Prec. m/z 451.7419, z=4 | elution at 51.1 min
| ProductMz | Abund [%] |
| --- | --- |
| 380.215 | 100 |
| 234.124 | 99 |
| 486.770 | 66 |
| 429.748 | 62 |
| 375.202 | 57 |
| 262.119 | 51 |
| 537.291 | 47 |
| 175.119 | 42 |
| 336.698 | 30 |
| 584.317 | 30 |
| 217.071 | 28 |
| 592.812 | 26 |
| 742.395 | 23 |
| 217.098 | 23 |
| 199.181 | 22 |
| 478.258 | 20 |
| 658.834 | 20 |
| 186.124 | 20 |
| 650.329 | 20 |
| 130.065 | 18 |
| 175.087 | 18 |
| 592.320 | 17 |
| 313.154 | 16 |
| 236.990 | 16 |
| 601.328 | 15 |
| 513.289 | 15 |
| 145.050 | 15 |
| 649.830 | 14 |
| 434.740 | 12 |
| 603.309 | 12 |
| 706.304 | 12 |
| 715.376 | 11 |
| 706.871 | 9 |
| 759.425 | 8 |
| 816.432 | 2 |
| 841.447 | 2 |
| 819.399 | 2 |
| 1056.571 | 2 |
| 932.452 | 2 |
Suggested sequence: NFILDQTNVSAAAQRR
Estimated probability: 0.99
Runners-up: none found
Mods: none | Monoisotopic mass: 1802.9387 Da | Error: -0.1 ppm | Bonds covered: 10 of 15 | Source protein: Heterogeneous nuclear ribonucleoprotein U (Hnrnpu, Q8VEK3) | Taxon: Mus musculus
Annotation:
175.119 → y1
234.124 → a2
262.119 → b2
336.698 → y6++
375.202 → b3
380.215 → y7++
429.748 → y8++
478.258 → y9-NH3++
486.770 → y9++
513.289 → y4-NH3
537.291 → y10++
592.320 → y11-H2O++
592.812 → y11-NH3++
601.328 → y11++
603.309 → b5
649.830 → y12-H2O++
650.329 → y12-NH3++
658.834 → y12++
706.871 → y13-NH3++
715.376 → y13++
742.395 → y7-NH3
759.425 → y7

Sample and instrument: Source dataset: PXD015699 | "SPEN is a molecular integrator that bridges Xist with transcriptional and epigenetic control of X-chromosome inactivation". The sample was sourced from Mus musculus. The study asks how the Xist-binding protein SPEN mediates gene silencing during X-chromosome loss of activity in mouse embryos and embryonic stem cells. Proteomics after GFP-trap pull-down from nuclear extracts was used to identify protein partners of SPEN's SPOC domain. The sample was digested using trypsin. The peptide ions were fragmented by HCD; the mass spectrometer was Q Exactive HF-X.